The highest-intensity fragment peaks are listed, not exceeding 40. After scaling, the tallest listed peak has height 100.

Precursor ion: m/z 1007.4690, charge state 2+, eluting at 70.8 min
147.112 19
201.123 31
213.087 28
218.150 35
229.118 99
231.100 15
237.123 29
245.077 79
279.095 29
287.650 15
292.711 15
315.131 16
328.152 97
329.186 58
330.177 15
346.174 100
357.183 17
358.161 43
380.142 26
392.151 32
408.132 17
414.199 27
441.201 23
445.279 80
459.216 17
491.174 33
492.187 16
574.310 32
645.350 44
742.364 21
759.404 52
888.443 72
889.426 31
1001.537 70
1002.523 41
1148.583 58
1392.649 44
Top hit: IDETYDEFLENAEVQAK
Probability: 99%
Chemical formula: C88H132N20O34
Precursor error: +1.0 ppm
Explained intensity: 64%
Backbone bonds with an ion: 13 of 16
Source protein: ABC transporter, ATP-binding protein (SPD_2057, A0A0H2ZME2)
Protein positions: 517-533
Observed mass: 2012.923 Da
Annotated peaks: 147.11 [y1] | 201.12 [a2] | 218.15 [y2] | 229.12 [b2] | 245.08 [internal DE] | 315.13 [internal ENA] | 329.19 [y3-NH3] | 358.16 [b3] | 380.14 [internal TYD] | 414.20 [internal NAEV] | 441.20 [b4-H2O] | 445.28 [y4] | 459.22 [b4] | 574.31 [y5] | 645.35 [y6] | 742.36 [y7-NH3] | 759.40 [y7] | 888.44 [y8] | 1001.54 [y9] | 1148.58 [y10] | 1392.65 [y12]

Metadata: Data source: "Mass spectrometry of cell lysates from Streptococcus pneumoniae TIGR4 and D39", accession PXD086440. Organisms in this study: Streptococcus pneumoniae TIGR4 and Streptococcus pneumoniae D39. Sample conditions: strain: D39; genotype: wild type; material: cell lysate; extract: size-exclusion fractions 4-5, >10 kDa, SDS-PAGE band. The enzyme used for digestion was trypsin. MS instrument: Q Exactive HF.